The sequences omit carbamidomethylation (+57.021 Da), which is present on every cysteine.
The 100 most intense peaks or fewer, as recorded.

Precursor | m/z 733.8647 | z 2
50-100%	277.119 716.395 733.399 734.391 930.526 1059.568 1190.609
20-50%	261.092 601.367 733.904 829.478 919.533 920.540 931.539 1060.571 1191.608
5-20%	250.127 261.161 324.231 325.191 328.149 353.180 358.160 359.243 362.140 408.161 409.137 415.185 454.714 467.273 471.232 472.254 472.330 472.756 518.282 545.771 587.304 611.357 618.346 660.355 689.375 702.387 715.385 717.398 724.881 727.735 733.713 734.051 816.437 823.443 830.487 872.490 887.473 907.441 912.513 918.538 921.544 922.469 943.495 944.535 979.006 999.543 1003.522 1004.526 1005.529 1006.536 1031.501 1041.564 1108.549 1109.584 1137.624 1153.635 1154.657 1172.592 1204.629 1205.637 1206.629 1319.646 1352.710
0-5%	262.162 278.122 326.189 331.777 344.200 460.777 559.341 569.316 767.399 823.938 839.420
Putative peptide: FEMETLDELIAR
Conf.: 0.99
PTMs: none; Formula: C64H103N15O22S; Monoisotopic mass: 1465.7123 Da; Precursor mass error: +1.7 ppm; Bonds covered: 9 of 11; From protein: AAA+ ATPase domain-containing protein (MXAN_4873, Q1D2U3); Residues: 211-222; Precursor neutral mass: 1465.715 Da
Annotation:
  930.526 y8
  277.119 b2
  1190.609 y10
  1059.568 y9
  716.395 y6
  829.478 y7
  1191.608 y10 M+1
  1060.571 y9 M+1
  601.367 y5
  261.092 internal EM
  717.398 y6 M+1
  1041.564 y9-H2O
  472.330 y4
  830.487 y7 M+1
  408.161 b3
  1172.592 y10-H2O
  1319.646 y11
  359.243 y3
  358.160 internal LDE
  362.140 internal MET
  912.513 y8-H2O
  278.122 b2 M+1

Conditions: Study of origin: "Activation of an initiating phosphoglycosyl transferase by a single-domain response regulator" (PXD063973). The sample was prepared from Myxococcus xanthus DK 1622. Sample details: strain: DK1622 background; material: cells. Digestion: trypsin. Spectra from Orbitrap Exploris 480, fragmentation method HCD.